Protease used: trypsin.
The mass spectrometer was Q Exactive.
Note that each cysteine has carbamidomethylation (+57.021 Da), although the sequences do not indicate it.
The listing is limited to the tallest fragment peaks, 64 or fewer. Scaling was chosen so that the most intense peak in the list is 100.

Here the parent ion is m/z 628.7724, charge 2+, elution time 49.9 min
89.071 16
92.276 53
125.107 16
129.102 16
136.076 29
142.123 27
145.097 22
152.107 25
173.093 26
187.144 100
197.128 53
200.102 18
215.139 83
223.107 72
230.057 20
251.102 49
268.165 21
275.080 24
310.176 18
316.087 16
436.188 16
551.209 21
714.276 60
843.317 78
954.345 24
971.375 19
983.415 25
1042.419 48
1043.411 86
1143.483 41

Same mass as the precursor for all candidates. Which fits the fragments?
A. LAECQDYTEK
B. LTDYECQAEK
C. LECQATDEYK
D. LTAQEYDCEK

Chosen: D (LTAQEYDCEK). Matched b and y ions stand at 1 for A, 3 for B, 2 for C and 8 for D.

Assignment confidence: 90%
Assigned peaks: 187.144 (a2), 215.139 (b2), 843.317 (y6), 714.276 (y5), 197.128 (b2-H2O), 1042.419 (y8), 1143.483 (y9), 136.076 (immonium Y), 173.093 (internal TA), 954.345 (y7-NH3), 145.097 (internal TA-CO), 268.165 (b3-H2O), 551.209 (y4), 971.375 (y7), 200.102 (internal AQ), 436.188 (y3), 129.102 (y1-H2O)